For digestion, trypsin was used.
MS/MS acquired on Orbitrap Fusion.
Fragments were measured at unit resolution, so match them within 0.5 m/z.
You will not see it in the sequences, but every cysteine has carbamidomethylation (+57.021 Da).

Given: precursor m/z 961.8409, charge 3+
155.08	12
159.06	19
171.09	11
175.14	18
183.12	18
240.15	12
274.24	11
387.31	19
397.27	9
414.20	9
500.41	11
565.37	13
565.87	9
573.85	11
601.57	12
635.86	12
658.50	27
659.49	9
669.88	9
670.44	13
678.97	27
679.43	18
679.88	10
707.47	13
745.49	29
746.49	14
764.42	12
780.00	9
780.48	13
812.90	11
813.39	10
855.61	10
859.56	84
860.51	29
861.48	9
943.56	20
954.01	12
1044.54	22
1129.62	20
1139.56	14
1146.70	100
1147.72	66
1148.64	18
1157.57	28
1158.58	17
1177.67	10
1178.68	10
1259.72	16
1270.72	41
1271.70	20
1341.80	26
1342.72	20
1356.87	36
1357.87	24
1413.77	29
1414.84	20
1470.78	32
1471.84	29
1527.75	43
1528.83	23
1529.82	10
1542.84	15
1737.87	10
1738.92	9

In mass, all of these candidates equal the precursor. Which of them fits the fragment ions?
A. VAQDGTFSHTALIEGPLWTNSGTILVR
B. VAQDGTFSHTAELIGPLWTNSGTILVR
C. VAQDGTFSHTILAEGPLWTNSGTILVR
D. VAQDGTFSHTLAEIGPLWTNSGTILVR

Pick C, VAQDGTFSHTILAEGPLWTNSGTILVR. Matches (b and y ions) = 26 for A, 26 for B, 29 for C and 27 for D.

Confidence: 99%
Ion assignments: 159.06 (imm W), 171.09 (b2), 175.14 (y1), 274.24 (y2), 387.31 (y3), 397.27 (b4-NH3), 414.20 (b4), 500.41 (y4), 573.85 (y10^2), 601.57 (y5), 635.86 (b12^2), 658.50 (y6), 659.49 (y6 13C), 678.97 (y12^2), 707.47 (y13^2), 745.49 (y7), 746.49 (y7 13C), 764.42 (b15^2), 812.90 (b16^2), 859.56 (y8), 860.51 (y8 13C), 943.56 (b9 or y9-NH3), 1044.54 (b10), 1129.62 (y10-NH3 or a11), 1139.56 (b11-H2O), 1146.70 (y10), 1147.72 (y10 13C), 1157.57 (b11), 1158.58 (b11 13C), 1259.72 (y11), 1270.72 (b12), 1271.70 (b12 13C), 1341.80 (b13), 1342.72 (b13 13C), 1356.87 (y12), 1357.87 (y12 13C), 1413.77 (y13), 1414.84 (y13 13C), 1470.78 (b14), 1471.84 (b14 13C), 1527.75 (b15), 1528.83 (b15 13C), 1542.84 (y14), 1737.87 (b17), 1738.92 (b17 13C)